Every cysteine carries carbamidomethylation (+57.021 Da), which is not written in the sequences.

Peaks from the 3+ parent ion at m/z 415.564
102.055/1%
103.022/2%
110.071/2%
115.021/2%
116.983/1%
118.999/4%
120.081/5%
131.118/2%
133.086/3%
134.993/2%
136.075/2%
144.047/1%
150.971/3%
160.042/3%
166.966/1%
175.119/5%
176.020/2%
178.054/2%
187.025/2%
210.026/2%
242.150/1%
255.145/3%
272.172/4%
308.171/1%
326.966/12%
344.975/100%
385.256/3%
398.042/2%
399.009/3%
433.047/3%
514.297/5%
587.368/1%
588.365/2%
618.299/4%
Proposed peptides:
- IHGYFIELPR	99%
Formula: C60H89N15O14
Monoisotopic mass: 1243.6713 Da
Observed mass: 1243.670 Da
Fragment assignments: 102.055: E immonium | 110.071: H immonium | 120.081: F immonium | 136.075: Y immonium | 175.119: y(1) | 255.145: y(2)-17 | 272.172: y(2) | 308.171: b(3) | 385.256: y(3) | 514.297: y(4) | 618.299: b(5)

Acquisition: Proteins were digested with trypsin. Data were collected on Orbitrap Fusion. Peaks come from MaxQuant's processed lists, in which most multiply charged fragments are given as 1+.